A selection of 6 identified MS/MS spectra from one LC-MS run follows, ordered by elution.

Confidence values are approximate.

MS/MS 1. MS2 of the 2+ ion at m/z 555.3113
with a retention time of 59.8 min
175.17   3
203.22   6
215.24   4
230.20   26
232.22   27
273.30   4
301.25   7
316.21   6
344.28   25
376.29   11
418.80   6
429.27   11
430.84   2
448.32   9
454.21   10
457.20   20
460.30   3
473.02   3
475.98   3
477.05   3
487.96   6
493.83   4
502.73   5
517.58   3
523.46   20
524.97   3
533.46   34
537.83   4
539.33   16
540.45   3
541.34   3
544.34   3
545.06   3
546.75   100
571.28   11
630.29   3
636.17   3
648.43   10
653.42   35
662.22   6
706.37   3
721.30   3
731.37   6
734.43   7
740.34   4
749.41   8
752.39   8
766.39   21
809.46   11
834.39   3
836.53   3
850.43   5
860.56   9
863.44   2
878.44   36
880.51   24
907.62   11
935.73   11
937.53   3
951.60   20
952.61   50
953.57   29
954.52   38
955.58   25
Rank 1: [TMT6plex]-AFVTTEGR
Match confidence: high
Calculated monoisotopic mass: 1108.6080 Da
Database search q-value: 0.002
Measured neutral mass: 1108.608 Da
Peak assignments:
* 175.17 = y1
* 215.24 = y2-NH3
* 232.22 = y2
* 301.25 = b1
* 344.28 = y3-NH3
* 448.32 = b2
* 546.75 = precursor-H2O^2
* 648.43 = b4
* 731.37 = b5-H2O
* 749.41 = b5
* 809.46 = y7
* 860.56 = b6-H2O
* 878.44 = b6

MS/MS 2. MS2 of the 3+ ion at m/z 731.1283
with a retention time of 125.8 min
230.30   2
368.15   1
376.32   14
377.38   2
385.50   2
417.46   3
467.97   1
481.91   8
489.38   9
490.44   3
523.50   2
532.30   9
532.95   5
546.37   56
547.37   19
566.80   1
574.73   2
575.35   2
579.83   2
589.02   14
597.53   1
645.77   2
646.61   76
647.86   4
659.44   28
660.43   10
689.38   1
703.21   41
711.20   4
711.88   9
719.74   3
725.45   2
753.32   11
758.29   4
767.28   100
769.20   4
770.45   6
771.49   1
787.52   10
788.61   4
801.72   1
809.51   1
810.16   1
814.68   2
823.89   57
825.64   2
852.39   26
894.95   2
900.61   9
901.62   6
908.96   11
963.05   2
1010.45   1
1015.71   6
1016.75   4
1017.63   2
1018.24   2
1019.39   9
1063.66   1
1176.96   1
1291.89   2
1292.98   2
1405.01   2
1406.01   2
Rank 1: [TMT6plex]-K[TMT6plex]FVETIDLQIGLK[TMT6plex]
Match confidence: high
Calculated monoisotopic mass: 2190.3596 Da
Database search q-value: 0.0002
Measured neutral mass: 2190.363 Da
Peak assignments:
* 376.32 = y1
* 377.38 = y1+i
* 417.46 = b3^2
* 481.91 = b4^2
* 489.38 = y2
* 490.44 = y2+i
* 532.30 = b5^2
* 546.37 = y3
* 547.37 = y3+i
* 579.83 = b6-H2O^2
* 589.02 = b6^2
* 646.61 = b7^2
* 659.44 = y4
* 660.43 = y4+i
* 703.21 = b8^2
* 767.28 = b9^2
* 770.45 = y5-NH3
* 771.49 = y5-NH3+i
* 787.52 = y5
* 788.61 = y5+i
* 814.68 = b10-H2O^2
* 823.89 = b10^2
* 852.39 = b11^2
* 900.61 = y6
* 901.62 = y6+i
* 908.96 = b12^2
* 1015.71 = y7
* 1016.75 = y7+i
* 1063.66 = b5
* 1291.89 = b7

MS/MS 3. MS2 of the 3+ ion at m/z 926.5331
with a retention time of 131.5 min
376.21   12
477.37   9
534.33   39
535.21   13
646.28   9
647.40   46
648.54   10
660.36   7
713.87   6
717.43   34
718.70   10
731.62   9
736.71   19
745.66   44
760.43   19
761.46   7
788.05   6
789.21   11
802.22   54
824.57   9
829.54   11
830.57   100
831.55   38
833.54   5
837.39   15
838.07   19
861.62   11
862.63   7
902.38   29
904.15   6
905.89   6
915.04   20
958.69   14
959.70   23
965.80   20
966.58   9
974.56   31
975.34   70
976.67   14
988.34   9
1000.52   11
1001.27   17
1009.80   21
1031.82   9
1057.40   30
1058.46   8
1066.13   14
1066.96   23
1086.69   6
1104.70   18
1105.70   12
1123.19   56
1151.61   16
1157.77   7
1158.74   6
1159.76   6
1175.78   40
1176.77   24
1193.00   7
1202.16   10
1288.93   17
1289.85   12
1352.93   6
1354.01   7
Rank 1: [TMT6plex]-DTSLALPPLNTHLAENTILGTK[TMT6plex]
Match confidence: high
Calculated monoisotopic mass: 2776.5740 Da
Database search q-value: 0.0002
Measured neutral mass: 2776.577 Da
Peak assignments:
* 376.21 = y1
* 477.37 = y2
* 534.33 = y3
* 535.21 = y3+i
* 646.28 = b4
* 647.40 = y4
* 648.54 = y4+i
* 713.87 = y11^2
* 717.43 = b5
* 745.66 = b12^2
* 760.43 = y5
* 761.46 = y5+i
* 802.22 = b13^2
* 830.57 = b6
* 831.55 = b6+i
* 837.39 = b14^2
* 861.62 = y6
* 862.63 = y6+i
* 902.38 = b15^2
* 965.80 = y16-H2O^2
* 974.56 = y16^2
* 1000.52 = b17-H2O^2
* 1009.80 = b17^2
* 1066.13 = b18^2
* 1066.96 = y18^2
* 1086.69 = y8-H2O
* 1104.70 = y8
* 1105.70 = y8+i
* 1151.61 = b20^2
* 1175.78 = y9
* 1176.77 = y9+i
* 1202.16 = b21^2
* 1288.93 = y10
* 1289.85 = y10+i
* 1352.93 = b11

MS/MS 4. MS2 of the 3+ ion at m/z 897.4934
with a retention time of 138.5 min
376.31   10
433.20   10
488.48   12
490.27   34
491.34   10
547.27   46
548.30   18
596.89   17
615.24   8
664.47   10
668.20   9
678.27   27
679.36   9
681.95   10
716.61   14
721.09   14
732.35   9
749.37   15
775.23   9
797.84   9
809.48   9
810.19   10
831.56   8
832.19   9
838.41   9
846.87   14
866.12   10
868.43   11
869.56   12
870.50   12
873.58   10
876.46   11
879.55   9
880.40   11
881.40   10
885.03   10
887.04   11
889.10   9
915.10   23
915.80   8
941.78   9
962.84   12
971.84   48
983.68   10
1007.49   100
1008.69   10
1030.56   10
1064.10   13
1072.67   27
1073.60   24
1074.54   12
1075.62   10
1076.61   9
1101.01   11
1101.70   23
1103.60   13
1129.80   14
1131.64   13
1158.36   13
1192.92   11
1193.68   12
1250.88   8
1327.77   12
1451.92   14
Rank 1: [TMT6plex]-MTIVTNAGGPGVLTTDALAMGGGK[TMT6plex]
Match confidence: high
Calculated monoisotopic mass: 2689.4549 Da
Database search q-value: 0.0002
Measured neutral mass: 2689.458 Da
Peak assignments:
* 376.31 = y1
* 433.20 = y2
* 490.27 = y3
* 491.34 = y3+i
* 547.27 = y4
* 548.30 = y4+i
* 664.47 = b12^2
* 678.27 = y5
* 679.36 = y5+i
* 721.09 = b13^2
* 732.35 = y6-NH3 or y13^2
* 749.37 = y6
* 866.12 = y17^2
* 879.55 = b16^2
* 915.10 = b17^2
* 971.84 = b18^2
* 1007.49 = b19^2
* 1030.56 = y9-H2O
* 1072.67 = b20^2
* 1101.01 = b21^2
* 1129.80 = b22^2
* 1158.36 = b23^2
* 1327.77 = b12

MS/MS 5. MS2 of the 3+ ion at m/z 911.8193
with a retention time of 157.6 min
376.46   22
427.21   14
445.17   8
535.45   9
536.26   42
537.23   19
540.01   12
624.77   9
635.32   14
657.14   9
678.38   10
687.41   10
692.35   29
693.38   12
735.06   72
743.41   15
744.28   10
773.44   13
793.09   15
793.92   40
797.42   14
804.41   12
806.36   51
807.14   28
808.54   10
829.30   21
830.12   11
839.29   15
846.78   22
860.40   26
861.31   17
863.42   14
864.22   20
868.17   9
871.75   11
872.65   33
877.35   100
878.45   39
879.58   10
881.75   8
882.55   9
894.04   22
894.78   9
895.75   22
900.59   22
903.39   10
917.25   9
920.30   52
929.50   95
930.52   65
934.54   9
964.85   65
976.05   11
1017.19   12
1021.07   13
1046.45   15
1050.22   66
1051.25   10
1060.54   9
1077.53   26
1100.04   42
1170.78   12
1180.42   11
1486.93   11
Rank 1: [TMT6plex]-M[Oxidation]PEAVGVPMESIVASIANGVC[Carbamidomethyl]K[TMT6plex]
Match confidence: high
Calculated monoisotopic mass: 2732.4317 Da
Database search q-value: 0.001
Measured neutral mass: 2732.436 Da
Peak assignments:
* 536.26 = y2
* 537.23 = y2+i
* 635.32 = y3
* 678.38 = b11-H2O^2
* 687.41 = b11^2
* 692.35 = y4
* 693.38 = y4+i
* 735.06 = b12-H2O^2
* 773.44 = b5
* 806.36 = y5
* 860.40 = y6-NH3
* 861.31 = y6-NH3+i
* 863.42 = b15-H2O^2
* 872.65 = b15^2
* 877.35 = y6
* 878.45 = y6+i
* 894.04 = y15-H2O^2
* 903.39 = y15^2
* 929.50 = b7
* 930.52 = b7+i
* 964.85 = b17^2
* 1050.22 = b19^2
* 1060.54 = y8-NH3
* 1077.53 = y8
* 1100.04 = b20^2

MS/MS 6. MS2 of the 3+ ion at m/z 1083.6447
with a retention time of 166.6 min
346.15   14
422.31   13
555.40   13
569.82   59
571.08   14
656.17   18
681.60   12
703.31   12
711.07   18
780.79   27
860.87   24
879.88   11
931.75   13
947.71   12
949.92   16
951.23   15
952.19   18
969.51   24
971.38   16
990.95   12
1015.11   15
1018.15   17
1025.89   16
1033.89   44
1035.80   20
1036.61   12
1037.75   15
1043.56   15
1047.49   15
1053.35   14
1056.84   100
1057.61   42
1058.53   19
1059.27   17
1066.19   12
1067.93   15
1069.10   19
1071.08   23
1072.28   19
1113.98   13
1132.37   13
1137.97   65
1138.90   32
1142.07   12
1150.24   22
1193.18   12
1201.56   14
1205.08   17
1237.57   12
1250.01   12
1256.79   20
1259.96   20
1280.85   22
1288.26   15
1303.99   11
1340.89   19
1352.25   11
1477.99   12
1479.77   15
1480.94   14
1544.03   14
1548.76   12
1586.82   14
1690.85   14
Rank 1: [TMT6plex]-K[TMT6plex]LNPLLPPLDPIPAQAITELTPWPR
Match confidence: fairly high
Calculated monoisotopic mass: 3247.9102 Da
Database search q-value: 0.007
Measured neutral mass: 3247.912 Da
Peak assignments:
* 555.40 = y4
* 569.82 = b6^2
* 780.79 = b10^2
* 969.51 = b14^2
* 1033.89 = b15^2
* 1056.84 = y19^2
* 1069.10 = b16^2
* 1137.97 = b6
* 1138.90 = b6+i
* 1288.26 = b20-H2O^2
* 1479.77 = y13
* 1480.94 = y13+i

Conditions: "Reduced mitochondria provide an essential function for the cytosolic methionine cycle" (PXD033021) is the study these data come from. The material is from Paratrimastix pyriformis. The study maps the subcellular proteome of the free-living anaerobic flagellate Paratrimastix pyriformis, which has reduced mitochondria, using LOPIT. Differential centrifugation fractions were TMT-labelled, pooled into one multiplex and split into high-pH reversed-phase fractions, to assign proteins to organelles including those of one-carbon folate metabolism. enzyme=trypsin. Acquisition details: instrument Orbitrap Fusion, fragmentation CID. The fragment scans are low resolution (about ±0.5 m/z).